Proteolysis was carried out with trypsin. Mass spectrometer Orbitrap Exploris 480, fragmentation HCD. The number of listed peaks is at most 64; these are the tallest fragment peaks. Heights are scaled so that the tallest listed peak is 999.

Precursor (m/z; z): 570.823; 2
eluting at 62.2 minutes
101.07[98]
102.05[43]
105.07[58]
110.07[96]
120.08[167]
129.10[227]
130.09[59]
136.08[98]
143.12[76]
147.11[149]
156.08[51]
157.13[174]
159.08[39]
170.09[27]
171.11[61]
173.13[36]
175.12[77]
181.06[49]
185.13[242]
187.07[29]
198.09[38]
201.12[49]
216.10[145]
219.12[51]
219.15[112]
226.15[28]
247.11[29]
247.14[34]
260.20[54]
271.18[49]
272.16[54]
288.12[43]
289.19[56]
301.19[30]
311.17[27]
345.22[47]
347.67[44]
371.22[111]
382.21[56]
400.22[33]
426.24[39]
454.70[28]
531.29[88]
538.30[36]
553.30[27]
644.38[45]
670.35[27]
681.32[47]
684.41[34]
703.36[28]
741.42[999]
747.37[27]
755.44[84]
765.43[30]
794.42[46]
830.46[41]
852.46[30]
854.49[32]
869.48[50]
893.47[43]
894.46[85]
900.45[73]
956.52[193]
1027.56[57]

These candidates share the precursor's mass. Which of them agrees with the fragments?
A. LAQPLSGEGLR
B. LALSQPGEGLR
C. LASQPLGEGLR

Choice C, LASQPLGEGLR. Ion matches (b and y): 6 for A, 6 for B and 12 for C.

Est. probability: 0.99
Annotation: 101.07 imm. Q, 102.05 imm. E, 143.12 int(LG-CO), 157.13 a2, 159.08 int(AS), 171.11 int(LG), 175.12 y1, 185.13 b2, 187.07 int(GE), 198.09 int(SQ-H2O), 216.10 int(SQ), 271.18 y2-NH3, 272.16 b3, 345.22 y3, 371.22 y7 2+, 382.21 b4-H2O, 400.22 b4, 426.24 y8-H2O 2+, 531.29 y5, 644.38 y6, 741.42 y7, 869.48 y8, 956.52 y9, 1027.56 y10